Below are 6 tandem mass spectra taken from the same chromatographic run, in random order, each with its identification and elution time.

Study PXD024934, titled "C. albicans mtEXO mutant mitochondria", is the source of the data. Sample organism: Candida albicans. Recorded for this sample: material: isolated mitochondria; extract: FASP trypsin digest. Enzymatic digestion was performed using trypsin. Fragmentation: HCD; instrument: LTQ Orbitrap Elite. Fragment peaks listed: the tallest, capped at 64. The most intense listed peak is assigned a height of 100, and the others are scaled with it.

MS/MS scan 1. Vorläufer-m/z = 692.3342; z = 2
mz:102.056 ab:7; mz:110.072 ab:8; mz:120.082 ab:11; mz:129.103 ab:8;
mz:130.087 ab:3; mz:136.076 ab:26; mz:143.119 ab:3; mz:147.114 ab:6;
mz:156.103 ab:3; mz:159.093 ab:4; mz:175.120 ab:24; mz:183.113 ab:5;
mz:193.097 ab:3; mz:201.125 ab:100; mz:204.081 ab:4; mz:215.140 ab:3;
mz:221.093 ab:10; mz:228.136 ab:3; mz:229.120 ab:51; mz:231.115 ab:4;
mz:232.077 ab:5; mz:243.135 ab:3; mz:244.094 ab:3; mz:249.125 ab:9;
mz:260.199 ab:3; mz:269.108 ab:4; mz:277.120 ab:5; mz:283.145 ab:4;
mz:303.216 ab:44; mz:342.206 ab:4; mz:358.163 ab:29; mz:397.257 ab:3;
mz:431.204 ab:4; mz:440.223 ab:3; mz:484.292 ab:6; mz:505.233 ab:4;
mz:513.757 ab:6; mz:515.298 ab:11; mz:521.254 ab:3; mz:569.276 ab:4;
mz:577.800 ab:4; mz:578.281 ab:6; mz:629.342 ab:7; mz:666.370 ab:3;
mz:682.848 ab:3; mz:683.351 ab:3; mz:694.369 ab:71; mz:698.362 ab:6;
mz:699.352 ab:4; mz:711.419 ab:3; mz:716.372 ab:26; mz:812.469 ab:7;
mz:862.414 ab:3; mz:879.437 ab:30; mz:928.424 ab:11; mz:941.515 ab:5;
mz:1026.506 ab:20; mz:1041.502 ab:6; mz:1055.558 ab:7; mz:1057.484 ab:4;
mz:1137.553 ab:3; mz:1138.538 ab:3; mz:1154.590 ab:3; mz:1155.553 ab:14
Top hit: DIEFYSNPDKR
Match confidence: secure, 99%
Competing matches: -
Ions assigned:
mz:102.056 ab:7 E immonium; mz:110.072 ab:8 none; mz:120.082 ab:11 F immonium; mz:129.103 ab:8 none;
mz:130.087 ab:3 none; mz:136.076 ab:26 Y immonium; mz:143.119 ab:3 none; mz:147.114 ab:6 none;
mz:156.103 ab:3 none; mz:159.093 ab:4 none; mz:175.120 ab:24 y1; mz:183.113 ab:5 none;
mz:193.097 ab:3 none; mz:201.125 ab:100 a2; mz:204.081 ab:4 none; mz:215.140 ab:3 internal-IE-CO;
mz:221.093 ab:10 none; mz:228.136 ab:3 none; mz:229.120 ab:51 b2; mz:231.115 ab:4 none;
mz:232.077 ab:5 none; mz:243.135 ab:3 internal-IE; mz:244.094 ab:3 none; mz:249.125 ab:9 internal-EF-CO;
mz:260.199 ab:3 none; mz:269.108 ab:4 none; mz:277.120 ab:5 internal-EF; mz:283.145 ab:4 none;
mz:303.216 ab:44 y2; mz:342.206 ab:4 none; mz:358.163 ab:29 b3; mz:397.257 ab:3 none;
mz:431.204 ab:4 none; mz:440.223 ab:3 y7²⁺; mz:484.292 ab:6 none; mz:505.233 ab:4 b4;
mz:513.757 ab:6 y8²⁺; mz:515.298 ab:11 y4; mz:521.254 ab:3 none; mz:569.276 ab:4 y9-H2O²⁺;
mz:577.800 ab:4 none; mz:578.281 ab:6 y9²⁺; mz:629.342 ab:7 y5; mz:666.370 ab:3 none;
mz:682.848 ab:3 none; mz:683.351 ab:3 none; mz:694.369 ab:71 none; mz:698.362 ab:6 y6-H2O;
mz:699.352 ab:4 y6-NH3; mz:711.419 ab:3 none; mz:716.372 ab:26 y6; mz:812.469 ab:7 none;
mz:862.414 ab:3 y7-NH3; mz:879.437 ab:30 y7; mz:928.424 ab:11 none; mz:941.515 ab:5 none;
mz:1026.506 ab:20 y8; mz:1041.502 ab:6 none; mz:1055.558 ab:7 none; mz:1057.484 ab:4 none;
mz:1137.553 ab:3 none; mz:1138.538 ab:3 none; mz:1154.590 ab:3 none; mz:1155.553 ab:14 y9
Recorded at 56.4 min

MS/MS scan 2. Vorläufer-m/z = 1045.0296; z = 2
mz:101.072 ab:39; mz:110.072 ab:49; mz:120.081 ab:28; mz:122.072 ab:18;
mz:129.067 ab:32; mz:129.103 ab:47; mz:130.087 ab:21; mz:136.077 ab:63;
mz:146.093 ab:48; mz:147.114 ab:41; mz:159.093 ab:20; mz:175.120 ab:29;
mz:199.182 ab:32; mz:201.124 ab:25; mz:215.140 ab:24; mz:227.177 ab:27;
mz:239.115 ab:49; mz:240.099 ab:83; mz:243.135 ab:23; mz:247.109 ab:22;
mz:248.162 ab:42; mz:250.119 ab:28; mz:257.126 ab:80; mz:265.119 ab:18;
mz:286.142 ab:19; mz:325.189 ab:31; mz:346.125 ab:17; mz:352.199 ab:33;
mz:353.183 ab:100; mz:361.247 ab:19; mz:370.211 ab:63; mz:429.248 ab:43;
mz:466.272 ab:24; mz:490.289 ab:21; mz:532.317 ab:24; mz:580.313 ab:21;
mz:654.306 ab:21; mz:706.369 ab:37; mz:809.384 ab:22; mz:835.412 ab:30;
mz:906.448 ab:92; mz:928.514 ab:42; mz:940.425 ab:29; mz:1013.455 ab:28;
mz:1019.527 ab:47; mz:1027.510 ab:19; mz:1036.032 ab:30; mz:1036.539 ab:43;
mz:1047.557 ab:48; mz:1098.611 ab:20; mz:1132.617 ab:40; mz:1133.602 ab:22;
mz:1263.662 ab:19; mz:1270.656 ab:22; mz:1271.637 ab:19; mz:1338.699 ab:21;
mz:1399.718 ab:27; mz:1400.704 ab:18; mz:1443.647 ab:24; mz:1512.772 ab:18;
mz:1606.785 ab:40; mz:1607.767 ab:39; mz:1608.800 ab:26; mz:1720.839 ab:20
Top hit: QQLIDNNMLIAESEELTK
Match confidence: secure, 99%
Competing matches: -
Ions assigned:
mz:101.072 ab:39 a1; mz:110.072 ab:49 none; mz:120.081 ab:28 none; mz:122.072 ab:18 none;
mz:129.067 ab:32 none; mz:129.103 ab:47 y1-H2O; mz:130.087 ab:21 y1-NH3; mz:136.077 ab:63 none;
mz:146.093 ab:48 none; mz:147.114 ab:41 y1; mz:159.093 ab:20 none; mz:175.120 ab:29 none;
mz:199.182 ab:32 internal-LI-CO; mz:201.124 ab:25 none; mz:215.140 ab:24 internal-LT; mz:227.177 ab:27 internal-LI;
mz:239.115 ab:49 b2-H2O; mz:240.099 ab:83 b2-NH3; mz:243.135 ab:23 internal-EL; mz:247.109 ab:22 none;
mz:248.162 ab:42 y2; mz:250.119 ab:28 none; mz:257.126 ab:80 b2; mz:265.119 ab:18 none;
mz:286.142 ab:19 none; mz:325.189 ab:31 none; mz:346.125 ab:17 internal-ESE; mz:352.199 ab:33 b3-H2O;
mz:353.183 ab:100 b3-NH3; mz:361.247 ab:19 y3; mz:370.211 ab:63 b3; mz:429.248 ab:43 none;
mz:466.272 ab:24 b4-NH3; mz:490.289 ab:21 y4; mz:532.317 ab:24 none; mz:580.313 ab:21 b5-H2O;
mz:654.306 ab:21 none; mz:706.369 ab:37 y6; mz:809.384 ab:22 b7-NH3; mz:835.412 ab:30 y7;
mz:906.448 ab:92 y8; mz:928.514 ab:42 none; mz:940.425 ab:29 b8-NH3; mz:1013.455 ab:28 none;
mz:1019.527 ab:47 y9; mz:1027.510 ab:19 none; mz:1036.032 ab:30 precursor-H2O²⁺; mz:1036.539 ab:43 precursor-H2O²⁺ 13C;
mz:1047.557 ab:48 none; mz:1098.611 ab:20 none; mz:1132.617 ab:40 y10; mz:1133.602 ab:22 none;
mz:1263.662 ab:19 y11; mz:1270.656 ab:22 none; mz:1271.637 ab:19 none; mz:1338.699 ab:21 none;
mz:1399.718 ab:27 none; mz:1400.704 ab:18 none; mz:1443.647 ab:24 none; mz:1512.772 ab:18 none;
mz:1606.785 ab:40 y14; mz:1607.767 ab:39 none; mz:1608.800 ab:26 none; mz:1720.839 ab:20 none
Recorded at 127.7 min

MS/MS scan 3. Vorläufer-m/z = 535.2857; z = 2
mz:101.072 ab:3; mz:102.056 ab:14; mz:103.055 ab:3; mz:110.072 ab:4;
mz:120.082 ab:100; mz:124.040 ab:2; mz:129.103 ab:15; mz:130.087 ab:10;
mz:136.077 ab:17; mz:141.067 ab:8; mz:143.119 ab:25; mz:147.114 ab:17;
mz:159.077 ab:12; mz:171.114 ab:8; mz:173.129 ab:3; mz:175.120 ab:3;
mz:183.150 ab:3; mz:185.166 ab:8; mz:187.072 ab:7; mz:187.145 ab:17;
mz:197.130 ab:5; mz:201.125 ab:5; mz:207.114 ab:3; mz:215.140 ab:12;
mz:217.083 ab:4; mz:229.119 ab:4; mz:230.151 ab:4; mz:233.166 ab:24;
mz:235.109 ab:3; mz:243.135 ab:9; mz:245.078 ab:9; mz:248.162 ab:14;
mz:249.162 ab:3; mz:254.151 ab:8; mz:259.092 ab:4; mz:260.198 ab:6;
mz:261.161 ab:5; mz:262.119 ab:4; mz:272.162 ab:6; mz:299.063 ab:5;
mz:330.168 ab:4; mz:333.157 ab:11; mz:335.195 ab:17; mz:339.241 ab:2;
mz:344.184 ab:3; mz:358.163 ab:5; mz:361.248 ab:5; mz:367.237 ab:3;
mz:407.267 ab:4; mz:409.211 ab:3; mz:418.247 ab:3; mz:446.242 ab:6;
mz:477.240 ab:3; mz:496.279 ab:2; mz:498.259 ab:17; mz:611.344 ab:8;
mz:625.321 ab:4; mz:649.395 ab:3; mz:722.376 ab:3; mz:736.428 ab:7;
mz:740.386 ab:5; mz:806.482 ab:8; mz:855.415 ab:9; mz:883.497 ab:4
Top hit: GEFSLEFLK
Match confidence: secure, 99%
Competing matches: -
Ions assigned:
mz:101.072 ab:3 none; mz:102.056 ab:14 E immonium; mz:103.055 ab:3 none; mz:110.072 ab:4 none;
mz:120.082 ab:100 F immonium; mz:124.040 ab:2 none; mz:129.103 ab:15 y1-H2O; mz:130.087 ab:10 y1-NH3;
mz:136.077 ab:17 none; mz:141.067 ab:8 none; mz:143.119 ab:25 none; mz:147.114 ab:17 y1;
mz:159.077 ab:12 a2; mz:171.114 ab:8 none; mz:173.129 ab:3 none; mz:175.120 ab:3 none;
mz:183.150 ab:3 none; mz:185.166 ab:8 none; mz:187.072 ab:7 b2; mz:187.145 ab:17 none;
mz:197.130 ab:5 none; mz:201.125 ab:5 none; mz:207.114 ab:3 none; mz:215.140 ab:12 none;
mz:217.083 ab:4 none; mz:229.119 ab:4 none; mz:230.151 ab:4 none; mz:233.166 ab:24 none;
mz:235.109 ab:3 none; mz:243.135 ab:9 none; mz:245.078 ab:9 none; mz:248.162 ab:14 none;
mz:249.162 ab:3 none; mz:254.151 ab:8 none; mz:259.092 ab:4 none; mz:260.198 ab:6 y2;
mz:261.161 ab:5 none; mz:262.119 ab:4 none; mz:272.162 ab:6 none; mz:299.063 ab:5 none;
mz:330.168 ab:4 internal-SLE; mz:333.157 ab:11 none; mz:335.195 ab:17 none; mz:339.241 ab:2 none;
mz:344.184 ab:3 none; mz:358.163 ab:5 none; mz:361.248 ab:5 none; mz:367.237 ab:3 none;
mz:407.267 ab:4 y3; mz:409.211 ab:3 none; mz:418.247 ab:3 none; mz:446.242 ab:6 none;
mz:477.240 ab:3 internal-EFSL; mz:496.279 ab:2 none; mz:498.259 ab:17 y8-NH3²⁺; mz:611.344 ab:8 none;
mz:625.321 ab:4 none; mz:649.395 ab:3 y5; mz:722.376 ab:3 none; mz:736.428 ab:7 y6;
mz:740.386 ab:5 none; mz:806.482 ab:8 none; mz:855.415 ab:9 none; mz:883.497 ab:4 y7
Recorded at 118.2 min

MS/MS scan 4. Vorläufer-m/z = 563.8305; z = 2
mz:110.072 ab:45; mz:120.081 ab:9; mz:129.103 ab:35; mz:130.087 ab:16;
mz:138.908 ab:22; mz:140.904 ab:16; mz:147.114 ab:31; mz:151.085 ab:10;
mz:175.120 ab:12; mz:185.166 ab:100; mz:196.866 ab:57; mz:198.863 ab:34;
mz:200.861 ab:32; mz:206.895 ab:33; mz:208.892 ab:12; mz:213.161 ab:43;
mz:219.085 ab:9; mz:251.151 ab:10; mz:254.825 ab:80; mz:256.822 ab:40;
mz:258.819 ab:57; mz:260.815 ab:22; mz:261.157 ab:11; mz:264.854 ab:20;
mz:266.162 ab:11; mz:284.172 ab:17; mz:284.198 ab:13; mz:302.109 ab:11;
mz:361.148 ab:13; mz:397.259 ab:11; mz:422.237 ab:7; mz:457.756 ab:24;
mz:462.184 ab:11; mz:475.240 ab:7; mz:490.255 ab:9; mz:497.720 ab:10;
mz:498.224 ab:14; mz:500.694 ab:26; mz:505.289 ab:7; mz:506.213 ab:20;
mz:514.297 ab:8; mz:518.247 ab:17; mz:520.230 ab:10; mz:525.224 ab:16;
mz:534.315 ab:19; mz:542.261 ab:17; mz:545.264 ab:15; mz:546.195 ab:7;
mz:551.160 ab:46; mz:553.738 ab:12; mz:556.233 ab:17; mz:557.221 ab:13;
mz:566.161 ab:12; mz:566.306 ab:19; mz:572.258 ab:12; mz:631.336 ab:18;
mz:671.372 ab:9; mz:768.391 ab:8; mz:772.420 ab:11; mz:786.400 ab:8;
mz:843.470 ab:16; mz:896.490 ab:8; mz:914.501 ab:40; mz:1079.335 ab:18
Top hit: VIAATHHLHK
Match confidence: secure, 99%
Competing matches: -
Ions assigned:
mz:110.072 ab:45 H immonium; mz:120.081 ab:9 none; mz:129.103 ab:35 y1-H2O; mz:130.087 ab:16 y1-NH3;
mz:138.908 ab:22 none; mz:140.904 ab:16 none; mz:147.114 ab:31 y1; mz:151.085 ab:10 none;
mz:175.120 ab:12 none; mz:185.166 ab:100 a2; mz:196.866 ab:57 none; mz:198.863 ab:34 none;
mz:200.861 ab:32 none; mz:206.895 ab:33 none; mz:208.892 ab:12 none; mz:213.161 ab:43 b2;
mz:219.085 ab:9 none; mz:251.151 ab:10 none; mz:254.825 ab:80 none; mz:256.822 ab:40 none;
mz:258.819 ab:57 none; mz:260.815 ab:22 none; mz:261.157 ab:11 none; mz:264.854 ab:20 none;
mz:266.162 ab:11 y2-H2O; mz:284.172 ab:17 y2; mz:284.198 ab:13 b3; mz:302.109 ab:11 none;
mz:361.148 ab:13 none; mz:397.259 ab:11 y3; mz:422.237 ab:7 y7²⁺; mz:457.756 ab:24 y8²⁺;
mz:462.184 ab:11 none; mz:475.240 ab:7 none; mz:490.255 ab:9 none; mz:497.720 ab:10 none;
mz:498.224 ab:14 none; mz:500.694 ab:26 none; mz:505.289 ab:7 y9-H2O²⁺; mz:506.213 ab:20 none;
mz:514.297 ab:8 y9²⁺; mz:518.247 ab:17 none; mz:520.230 ab:10 none; mz:525.224 ab:16 none;
mz:534.315 ab:19 y4; mz:542.261 ab:17 none; mz:545.264 ab:15 none; mz:546.195 ab:7 none;
mz:551.160 ab:46 none; mz:553.738 ab:12 none; mz:556.233 ab:17 none; mz:557.221 ab:13 none;
mz:566.161 ab:12 none; mz:566.306 ab:19 none; mz:572.258 ab:12 none; mz:631.336 ab:18 none;
mz:671.372 ab:9 y5; mz:768.391 ab:8 none; mz:772.420 ab:11 y6; mz:786.400 ab:8 none;
mz:843.470 ab:16 y7; mz:896.490 ab:8 y8-H2O; mz:914.501 ab:40 y8; mz:1079.335 ab:18 none
Recorded at 18.7 min

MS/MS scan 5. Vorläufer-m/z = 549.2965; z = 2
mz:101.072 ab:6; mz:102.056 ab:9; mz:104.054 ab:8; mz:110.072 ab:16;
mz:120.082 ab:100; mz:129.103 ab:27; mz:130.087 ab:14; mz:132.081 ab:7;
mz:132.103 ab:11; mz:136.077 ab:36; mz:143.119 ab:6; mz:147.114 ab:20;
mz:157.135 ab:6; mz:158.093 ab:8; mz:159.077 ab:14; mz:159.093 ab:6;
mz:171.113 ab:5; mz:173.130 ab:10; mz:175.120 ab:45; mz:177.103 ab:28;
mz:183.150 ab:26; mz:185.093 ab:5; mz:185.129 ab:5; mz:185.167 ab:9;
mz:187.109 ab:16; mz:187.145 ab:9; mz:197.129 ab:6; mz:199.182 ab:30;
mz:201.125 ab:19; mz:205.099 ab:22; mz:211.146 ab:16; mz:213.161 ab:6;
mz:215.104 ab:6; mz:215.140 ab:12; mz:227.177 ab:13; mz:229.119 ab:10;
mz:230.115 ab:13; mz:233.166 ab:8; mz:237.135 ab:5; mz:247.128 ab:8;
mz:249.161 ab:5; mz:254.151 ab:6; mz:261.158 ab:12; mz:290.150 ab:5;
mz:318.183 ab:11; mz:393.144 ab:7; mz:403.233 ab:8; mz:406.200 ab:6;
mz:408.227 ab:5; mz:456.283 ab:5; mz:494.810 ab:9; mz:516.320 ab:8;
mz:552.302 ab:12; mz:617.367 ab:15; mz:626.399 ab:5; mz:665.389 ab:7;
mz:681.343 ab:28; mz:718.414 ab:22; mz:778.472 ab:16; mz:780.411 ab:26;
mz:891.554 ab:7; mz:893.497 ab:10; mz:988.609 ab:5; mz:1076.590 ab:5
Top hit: GFLVEMFVR
Match confidence: secure, 99%
Competing matches: -
Ions assigned:
mz:101.072 ab:6 none; mz:102.056 ab:9 E immonium; mz:104.054 ab:8 M immonium; mz:110.072 ab:16 none;
mz:120.082 ab:100 F immonium; mz:129.103 ab:27 none; mz:130.087 ab:14 none; mz:132.081 ab:7 none;
mz:132.103 ab:11 none; mz:136.077 ab:36 none; mz:143.119 ab:6 none; mz:147.114 ab:20 none;
mz:157.135 ab:6 none; mz:158.093 ab:8 y1-NH3; mz:159.077 ab:14 none; mz:159.093 ab:6 none;
mz:171.113 ab:5 none; mz:173.130 ab:10 none; mz:175.120 ab:45 y1; mz:177.103 ab:28 a2;
mz:183.150 ab:26 none; mz:185.093 ab:5 none; mz:185.129 ab:5 none; mz:185.167 ab:9 none;
mz:187.109 ab:16 none; mz:187.145 ab:9 none; mz:197.129 ab:6 none; mz:199.182 ab:30 none;
mz:201.125 ab:19 none; mz:205.099 ab:22 b2; mz:211.146 ab:16 none; mz:213.161 ab:6 none;
mz:215.104 ab:6 none; mz:215.140 ab:12 none; mz:227.177 ab:13 none; mz:229.119 ab:10 none;
mz:230.115 ab:13 none; mz:233.166 ab:8 none; mz:237.135 ab:5 none; mz:247.128 ab:8 none;
mz:249.161 ab:5 none; mz:254.151 ab:6 none; mz:261.158 ab:12 none; mz:290.150 ab:5 none;
mz:318.183 ab:11 b3; mz:393.144 ab:7 none; mz:403.233 ab:8 none; mz:406.200 ab:6 none;
mz:408.227 ab:5 none; mz:456.283 ab:5 none; mz:494.810 ab:9 none; mz:516.320 ab:8 none;
mz:552.302 ab:12 y4; mz:617.367 ab:15 none; mz:626.399 ab:5 none; mz:665.389 ab:7 none;
mz:681.343 ab:28 y5; mz:718.414 ab:22 none; mz:778.472 ab:16 none; mz:780.411 ab:26 y6;
mz:891.554 ab:7 none; mz:893.497 ab:10 y7; mz:988.609 ab:5 none; mz:1076.590 ab:5 none
Recorded at 138.3 min

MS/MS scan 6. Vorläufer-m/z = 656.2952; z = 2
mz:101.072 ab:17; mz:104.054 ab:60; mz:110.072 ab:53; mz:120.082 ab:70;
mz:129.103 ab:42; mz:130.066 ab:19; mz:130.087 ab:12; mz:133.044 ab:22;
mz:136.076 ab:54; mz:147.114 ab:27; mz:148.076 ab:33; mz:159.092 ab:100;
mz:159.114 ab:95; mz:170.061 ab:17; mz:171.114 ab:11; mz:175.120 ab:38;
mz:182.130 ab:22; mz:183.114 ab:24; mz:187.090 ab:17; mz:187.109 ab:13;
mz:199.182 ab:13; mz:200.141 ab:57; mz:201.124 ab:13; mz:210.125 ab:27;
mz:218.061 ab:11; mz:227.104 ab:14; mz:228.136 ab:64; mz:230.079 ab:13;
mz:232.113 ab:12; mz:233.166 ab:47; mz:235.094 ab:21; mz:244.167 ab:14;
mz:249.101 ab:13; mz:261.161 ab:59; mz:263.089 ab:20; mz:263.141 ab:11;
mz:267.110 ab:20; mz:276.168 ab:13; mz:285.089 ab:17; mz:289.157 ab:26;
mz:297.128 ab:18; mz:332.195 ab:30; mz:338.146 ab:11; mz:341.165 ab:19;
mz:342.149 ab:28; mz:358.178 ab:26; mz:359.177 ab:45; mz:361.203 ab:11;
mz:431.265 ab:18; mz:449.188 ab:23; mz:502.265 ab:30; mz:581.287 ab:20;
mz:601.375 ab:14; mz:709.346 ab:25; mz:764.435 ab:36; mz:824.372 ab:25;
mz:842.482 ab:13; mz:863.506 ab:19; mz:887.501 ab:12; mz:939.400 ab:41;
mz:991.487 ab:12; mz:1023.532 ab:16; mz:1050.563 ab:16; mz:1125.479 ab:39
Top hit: SVWDDQGYWR
Match confidence: secure, 99%
Competing matches: -
Ions assigned:
mz:101.072 ab:17 Q immonium; mz:104.054 ab:60 none; mz:110.072 ab:53 none; mz:120.082 ab:70 none;
mz:129.103 ab:42 none; mz:130.066 ab:19 none; mz:130.087 ab:12 none; mz:133.044 ab:22 none;
mz:136.076 ab:54 Y immonium; mz:147.114 ab:27 none; mz:148.076 ab:33 none; mz:159.092 ab:100 W immonium;
mz:159.114 ab:95 a2; mz:170.061 ab:17 none; mz:171.114 ab:11 none; mz:175.120 ab:38 y1;
mz:182.130 ab:22 none; mz:183.114 ab:24 none; mz:187.090 ab:17 none; mz:187.109 ab:13 b2;
mz:199.182 ab:13 none; mz:200.141 ab:57 none; mz:201.124 ab:13 none; mz:210.125 ab:27 none;
mz:218.061 ab:11 none; mz:227.104 ab:14 none; mz:228.136 ab:64 none; mz:230.079 ab:13 none;
mz:232.113 ab:12 none; mz:233.166 ab:47 none; mz:235.094 ab:21 none; mz:244.167 ab:14 none;
mz:249.101 ab:13 none; mz:261.161 ab:59 none; mz:263.089 ab:20 none; mz:263.141 ab:11 none;
mz:267.110 ab:20 none; mz:276.168 ab:13 none; mz:285.089 ab:17 none; mz:289.157 ab:26 none;
mz:297.128 ab:18 none; mz:332.195 ab:30 none; mz:338.146 ab:11 none; mz:341.165 ab:19 none;
mz:342.149 ab:28 none; mz:358.178 ab:26 none; mz:359.177 ab:45 none; mz:361.203 ab:11 y2;
mz:431.265 ab:18 none; mz:449.188 ab:23 none; mz:502.265 ab:30 none; mz:581.287 ab:20 y4;
mz:601.375 ab:14 none; mz:709.346 ab:25 y5; mz:764.435 ab:36 none; mz:824.372 ab:25 y6;
mz:842.482 ab:13 none; mz:863.506 ab:19 none; mz:887.501 ab:12 none; mz:939.400 ab:41 y7;
mz:991.487 ab:12 none; mz:1023.532 ab:16 none; mz:1050.563 ab:16 none; mz:1125.479 ab:39 y8
Recorded at 95.9 min